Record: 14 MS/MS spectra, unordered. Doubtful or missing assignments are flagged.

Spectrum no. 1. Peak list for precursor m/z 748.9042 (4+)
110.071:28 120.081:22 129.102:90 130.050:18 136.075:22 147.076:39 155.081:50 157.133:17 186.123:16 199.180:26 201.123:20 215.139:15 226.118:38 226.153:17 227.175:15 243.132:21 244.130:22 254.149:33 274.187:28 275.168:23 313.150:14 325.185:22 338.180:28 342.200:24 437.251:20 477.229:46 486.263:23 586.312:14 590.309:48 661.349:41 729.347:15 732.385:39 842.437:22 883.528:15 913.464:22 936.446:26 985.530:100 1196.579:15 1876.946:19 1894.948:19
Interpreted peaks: {"147.076": "y1", "275.168": "y2", "477.229": "y4", "590.309": "y5", "661.349": "y6", "732.385": "y7", "985.530": "y10", "201.123": "b2", "338.180": "b3", "437.251": "b4", "1196.579": "b13", "130.050": "y1-NH3", "936.446": "b11-H2O", "155.081": "int PG", "199.180": "int LL-CO", "215.139": "int TL", "227.175": "int LL", "243.132": "int LE", "244.130": "int DK", "254.149": "int PGV", "325.185": "int PGVA", "110.071": "H immonium"}
Candidates:
1. LSHVSTGGGASLELLEGK(+57.02)TLPGVAALSDKQ (35%)

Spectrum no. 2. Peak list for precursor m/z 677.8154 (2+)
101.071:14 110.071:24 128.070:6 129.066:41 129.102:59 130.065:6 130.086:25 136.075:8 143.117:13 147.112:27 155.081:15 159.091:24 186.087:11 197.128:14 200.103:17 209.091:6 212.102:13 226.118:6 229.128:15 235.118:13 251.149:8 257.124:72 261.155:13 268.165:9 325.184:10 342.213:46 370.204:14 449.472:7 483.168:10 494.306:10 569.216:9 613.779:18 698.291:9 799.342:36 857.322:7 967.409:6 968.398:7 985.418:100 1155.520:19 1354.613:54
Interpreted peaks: none
Candidates: unknown

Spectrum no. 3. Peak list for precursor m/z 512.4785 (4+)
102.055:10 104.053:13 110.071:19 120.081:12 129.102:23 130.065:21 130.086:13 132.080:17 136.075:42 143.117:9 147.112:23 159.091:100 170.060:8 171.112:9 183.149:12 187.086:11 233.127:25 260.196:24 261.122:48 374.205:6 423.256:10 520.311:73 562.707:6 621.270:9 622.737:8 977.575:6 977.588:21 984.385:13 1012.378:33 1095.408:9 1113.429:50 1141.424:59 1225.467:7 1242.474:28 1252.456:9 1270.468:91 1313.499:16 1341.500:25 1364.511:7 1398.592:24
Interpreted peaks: {"147.112": "y1", "260.196": "y2", "423.256": "y3", "520.311": "y4", "1398.592": "y12", "1141.424": "b11", "1270.468": "b12", "1341.500": "b13", "129.102": "y1-H2O", "130.086": "y1-NH3", "1252.456": "b12-H2O", "1113.429": "a11", "1242.474": "a12", "233.127": "int PY-CO", "261.122": "int PY", "374.205": "int PYI", "102.055": "E immonium", "104.053": "M immonium", "136.075": "Y immonium", "159.091": "W immonium"}
Candidates:
1. YGPSLMPGGNEEAWPYIK, carrying a calcium ion in place of two protons (+37.947 Da) at an undetermined site (40%)

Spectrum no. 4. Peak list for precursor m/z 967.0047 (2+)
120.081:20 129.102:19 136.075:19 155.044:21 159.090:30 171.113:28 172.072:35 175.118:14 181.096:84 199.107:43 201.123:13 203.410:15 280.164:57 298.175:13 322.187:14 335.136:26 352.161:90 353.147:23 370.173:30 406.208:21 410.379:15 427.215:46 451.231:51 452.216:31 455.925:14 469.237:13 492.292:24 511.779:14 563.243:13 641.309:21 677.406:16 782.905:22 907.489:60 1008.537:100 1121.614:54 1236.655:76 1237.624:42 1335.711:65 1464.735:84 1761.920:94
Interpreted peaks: {"175.118": "y1", "322.187": "y2", "492.292": "y4", "677.406": "y5", "907.489": "y7", "1008.537": "y8", "1121.614": "y9", "1236.655": "y10", "1335.711": "y11", "1464.735": "y12", "1761.920": "y15", "172.072": "b2", "370.173": "b4", "469.237": "b5", "155.044": "b2-NH3", "352.161": "b4-H2O", "353.147": "b4-NH3", "451.231": "b5-H2O", "452.216": "b5-NH3", "171.113": "int GL", "181.096": "int PT-H2O", "199.107": "int PT", "201.123": "int TV", "280.164": "int PTV-H2O", "298.175": "int PTV", "427.215": "int PTVE", "641.309": "int PTVEVD", "120.081": "F immonium"}
Candidates:
1. GNPTVEVDLTTEK(+57.02)GLFR (75%)

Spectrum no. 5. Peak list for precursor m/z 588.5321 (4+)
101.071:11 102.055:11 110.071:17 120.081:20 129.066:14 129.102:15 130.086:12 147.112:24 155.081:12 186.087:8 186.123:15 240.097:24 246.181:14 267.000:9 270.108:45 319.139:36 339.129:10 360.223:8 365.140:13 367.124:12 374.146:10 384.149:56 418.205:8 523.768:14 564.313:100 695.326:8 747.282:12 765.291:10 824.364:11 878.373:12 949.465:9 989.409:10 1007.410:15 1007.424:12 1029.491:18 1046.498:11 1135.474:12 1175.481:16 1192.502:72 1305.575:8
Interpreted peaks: {"147.112": "y1", "246.181": "y2", "360.223": "y3", "564.313": "y5", "949.465": "y9", "523.768": "y10^2+", "765.291": "b6", "878.373": "b7", "1007.424": "b8", "1135.474": "b9", "1192.502": "b10", "1305.575": "b11", "129.102": "y1-H2O", "130.086": "y1-NH3", "1029.491": "y10-NH3", "747.282": "b6-H2O", "374.146": "b6-H2O^2+", "989.409": "b8-H2O", "1175.481": "b10-NH3", "102.055": "a1", "155.081": "int PG", "186.087": "int QG", "270.108": "int PGD", "319.139": "int GFN", "384.149": "int PGDN", "418.205": "int NVGF", "101.071": "Q immonium", "110.071": "H immonium", "120.081": "F immonium"}
Candidates:
1. EMHHETLEQGLPGDNVGFNVK (99%)

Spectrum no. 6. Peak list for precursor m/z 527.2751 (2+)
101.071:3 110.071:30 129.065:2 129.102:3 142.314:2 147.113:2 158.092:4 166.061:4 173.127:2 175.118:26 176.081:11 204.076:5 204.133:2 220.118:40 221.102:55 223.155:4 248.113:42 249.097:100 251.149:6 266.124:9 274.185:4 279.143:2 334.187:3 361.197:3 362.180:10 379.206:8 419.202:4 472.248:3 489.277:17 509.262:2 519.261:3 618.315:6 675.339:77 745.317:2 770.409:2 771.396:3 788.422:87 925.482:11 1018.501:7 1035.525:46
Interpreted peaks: {"175.118": "y1", "274.185": "y2", "489.277": "y4", "618.315": "y5", "675.339": "y6", "788.422": "y7", "925.482": "y8", "266.124": "b2", "379.206": "b3", "158.092": "y1-NH3", "472.248": "y4-NH3", "770.409": "y7-H2O", "771.396": "y7-NH3", "248.113": "b2-H2O", "249.097": "b2-NH3", "361.197": "b3-H2O", "362.180": "b3-NH3", "419.202": "b4-NH3", "101.071": "a1", "223.155": "int HL-CO", "251.149": "int HL", "110.071": "H immonium"}
Candidates:
1. QHLGENTVR (99%)

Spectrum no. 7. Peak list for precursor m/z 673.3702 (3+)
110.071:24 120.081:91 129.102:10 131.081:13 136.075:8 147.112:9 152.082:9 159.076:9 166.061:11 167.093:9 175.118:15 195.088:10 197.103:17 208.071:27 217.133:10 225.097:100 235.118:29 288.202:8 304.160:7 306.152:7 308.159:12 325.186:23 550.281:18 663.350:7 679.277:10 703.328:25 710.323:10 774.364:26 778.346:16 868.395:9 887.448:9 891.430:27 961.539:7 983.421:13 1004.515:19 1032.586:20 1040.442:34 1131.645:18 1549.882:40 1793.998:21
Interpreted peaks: none
Candidates: no reliable match

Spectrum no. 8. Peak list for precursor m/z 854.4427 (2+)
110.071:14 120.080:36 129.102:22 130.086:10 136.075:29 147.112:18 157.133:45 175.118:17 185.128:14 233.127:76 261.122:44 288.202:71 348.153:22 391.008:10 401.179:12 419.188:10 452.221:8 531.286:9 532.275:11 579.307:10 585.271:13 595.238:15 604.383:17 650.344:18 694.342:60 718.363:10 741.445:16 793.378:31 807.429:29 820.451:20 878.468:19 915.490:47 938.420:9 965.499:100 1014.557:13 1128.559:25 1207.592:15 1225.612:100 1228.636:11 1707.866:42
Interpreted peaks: {"915.490": "y8", "1014.557": "y9", "595.238": "b6", "793.378": "b8", "129.102": "a2", "1707.866": "precursor", "110.071": "H immonium"}
Candidates:
1. GVEGHDVVPMLQKALD (70%)

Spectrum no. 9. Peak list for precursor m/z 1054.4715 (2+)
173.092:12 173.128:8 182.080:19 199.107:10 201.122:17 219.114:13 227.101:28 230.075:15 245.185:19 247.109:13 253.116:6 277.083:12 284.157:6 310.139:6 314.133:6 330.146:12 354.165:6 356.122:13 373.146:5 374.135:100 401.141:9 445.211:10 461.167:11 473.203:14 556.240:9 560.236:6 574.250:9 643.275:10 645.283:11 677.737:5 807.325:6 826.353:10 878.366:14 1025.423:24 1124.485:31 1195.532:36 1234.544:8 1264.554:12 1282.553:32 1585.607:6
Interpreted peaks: {"182.080": "y1", "253.116": "y2", "354.165": "y3", "826.353": "y7", "230.075": "b2", "401.141": "b4", "807.325": "b8", "878.366": "b9", "1025.423": "b10", "1124.485": "b11", "1195.532": "b12", "1282.553": "b13", "1264.554": "b13-H2O", "373.146": "a4", "314.133": "int SPE", "356.122": "int PEM(+15.99)-H2O", "374.135": "int PEM(+15.99)", "461.167": "int SPEM(+15.99)", "473.203": "int PEM(+15.99)V", "574.250": "int PEM(+15.99)VT", "645.283": "int PEM(+15.99)VTA"}
Candidates:
1. NDGNPATHAFVASPEM(+15.99)VTAY (70%)
2. NDGNPATHAFVASP(+15.99)EMVTAY (15%)
The fragments leave the site open.

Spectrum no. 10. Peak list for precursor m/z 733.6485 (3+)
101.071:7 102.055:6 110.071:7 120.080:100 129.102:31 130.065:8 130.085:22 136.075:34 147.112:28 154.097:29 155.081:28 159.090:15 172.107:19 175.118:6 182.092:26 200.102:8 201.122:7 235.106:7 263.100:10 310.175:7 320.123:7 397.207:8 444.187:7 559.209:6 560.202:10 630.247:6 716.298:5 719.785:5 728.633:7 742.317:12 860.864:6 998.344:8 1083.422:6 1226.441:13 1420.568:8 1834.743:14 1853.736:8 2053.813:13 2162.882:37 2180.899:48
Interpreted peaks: {"147.112": "y1", "310.175": "y2", "397.207": "y3", "742.317": "y6", "200.102": "b2", "129.102": "y1-H2O", "130.085": "y1-NH3", "1420.568": "y12-H2O", "860.864": "y15-NH3^2+", "1834.743": "y16-H2O", "182.092": "b2-H2O", "444.187": "b4-H2O", "559.209": "b5-H2O", "560.202": "b5-NH3", "630.247": "b6-H2O", "998.344": "b9-NH3", "1226.441": "b11-NH3", "101.071": "a1", "172.107": "a2", "201.122": "int IS", "235.106": "int FD-CO", "263.100": "int FD", "102.055": "E immonium", "120.080": "F immonium", "136.075": "Y immonium"}
Candidates:
1. QAFDDAISELDTLSEESYK plus a calcium ion in place of two protons (+37.947 Da), site not determined (40%)

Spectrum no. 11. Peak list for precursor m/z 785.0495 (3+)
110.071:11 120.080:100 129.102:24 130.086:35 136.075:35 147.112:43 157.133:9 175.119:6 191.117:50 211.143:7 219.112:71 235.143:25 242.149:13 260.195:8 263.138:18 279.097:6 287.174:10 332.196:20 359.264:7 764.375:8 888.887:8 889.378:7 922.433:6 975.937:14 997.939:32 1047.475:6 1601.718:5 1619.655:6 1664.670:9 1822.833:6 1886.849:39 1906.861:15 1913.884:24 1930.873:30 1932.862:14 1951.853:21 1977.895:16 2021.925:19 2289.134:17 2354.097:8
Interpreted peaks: {"147.112": "y1", "260.195": "y2", "359.264": "y3", "1822.833": "y17", "2021.925": "y20", "219.112": "b2", "332.196": "b3", "997.939": "b20^2+", "1047.475": "b21^2+", "129.102": "y1-H2O", "130.086": "y1-NH3", "191.117": "a2", "211.143": "int PI", "242.149": "int LAG", "110.071": "H immonium", "120.080": "F immonium"}
Candidates:
1. FALAGAIGC(+57.02)GVTHGSMTPIDVIK plus a calcium ion in place of two protons (+37.947 Da), site not determined (40%)

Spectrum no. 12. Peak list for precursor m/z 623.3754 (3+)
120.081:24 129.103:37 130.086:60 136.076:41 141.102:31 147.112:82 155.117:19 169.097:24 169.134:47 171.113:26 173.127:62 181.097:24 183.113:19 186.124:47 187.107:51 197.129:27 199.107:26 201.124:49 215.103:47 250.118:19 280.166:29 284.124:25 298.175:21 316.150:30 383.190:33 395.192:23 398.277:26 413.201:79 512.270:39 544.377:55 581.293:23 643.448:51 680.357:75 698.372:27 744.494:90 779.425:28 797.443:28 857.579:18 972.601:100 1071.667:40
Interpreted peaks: {"147.112": "y1", "544.377": "y4", "643.448": "y5", "744.494": "y6", "857.579": "y7", "972.601": "y8", "1071.667": "y9", "197.129": "b2", "298.175": "b3", "512.270": "b5", "698.372": "b7", "797.443": "b8", "129.103": "y1-H2O", "130.086": "y1-NH3", "280.166": "b3-H2O", "680.357": "b7-H2O", "779.425": "b8-H2O", "169.134": "a2", "169.097": "int VS-H2O", "171.113": "int PT-CO", "173.127": "int TV-CO", "181.097": "int PT-H2O", "183.113": "int TV-H2O", "187.107": "int VS", "199.107": "int PT", "201.124": "int TV", "215.103": "int VD", "316.150": "int TVD", "398.277": "int VK(+57.02)L", "413.201": "int PTVD"}
Candidates:
1. VPTVDVSVVDLTVK(+57.02)LVK (70%)

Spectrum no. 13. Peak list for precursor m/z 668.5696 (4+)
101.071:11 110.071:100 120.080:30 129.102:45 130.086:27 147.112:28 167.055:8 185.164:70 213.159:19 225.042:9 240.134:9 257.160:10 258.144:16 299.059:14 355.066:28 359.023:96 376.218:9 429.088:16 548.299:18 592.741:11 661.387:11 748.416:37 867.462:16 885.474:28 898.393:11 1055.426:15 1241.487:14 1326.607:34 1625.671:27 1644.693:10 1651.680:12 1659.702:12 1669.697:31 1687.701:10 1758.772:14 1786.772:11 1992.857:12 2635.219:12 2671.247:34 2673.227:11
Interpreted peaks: {"147.112": "y1", "376.218": "y3", "548.299": "y5", "661.387": "y6", "748.416": "y7", "885.474": "y8", "213.159": "b2", "1055.426": "b9", "1241.487": "b11", "1687.701": "b15", "1786.772": "b16", "129.102": "y1-H2O", "130.086": "y1-NH3", "257.160": "y2-H2O", "258.144": "y2-NH3", "867.462": "y8-H2O", "1669.697": "b15-H2O", "1992.857": "b18-H2O", "185.164": "a2", "1758.772": "a16", "2671.247": "precursor", "101.071": "Q immonium", "110.071": "H immonium", "120.080": "F immonium"}
Candidates:
1. VINDEFGIEEGLMTTVHSITATQK plus a calcium ion in place of two protons (+37.947 Da), site not determined (40%)

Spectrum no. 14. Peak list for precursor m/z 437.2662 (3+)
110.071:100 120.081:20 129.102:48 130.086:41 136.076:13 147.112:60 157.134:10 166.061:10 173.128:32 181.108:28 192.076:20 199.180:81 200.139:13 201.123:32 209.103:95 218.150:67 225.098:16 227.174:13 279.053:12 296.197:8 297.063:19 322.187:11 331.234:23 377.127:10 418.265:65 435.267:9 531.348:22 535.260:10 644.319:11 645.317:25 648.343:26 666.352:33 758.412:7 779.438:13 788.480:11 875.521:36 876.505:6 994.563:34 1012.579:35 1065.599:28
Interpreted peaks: none
Candidates: not identified

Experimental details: Biological source: Saccharomycopsis capsularis. The study asks whether the conserved tRNA-Leu(CAG) gene of Saccharomycopsis yeasts causes CUG codons to be read as leucine as well as serine, particularly in meiosis and sporulation genes. This dataset holds shotgun proteomics of sporulating Saccharomycopsis capsularis strain CBS 5064 cultures, searched for CUG-site amino acid identity. Digestion enzyme: trypsin. Recorded on Q Exactive. Fragment peaks have been charge-reduced to 1+ wherever their charge could be determined.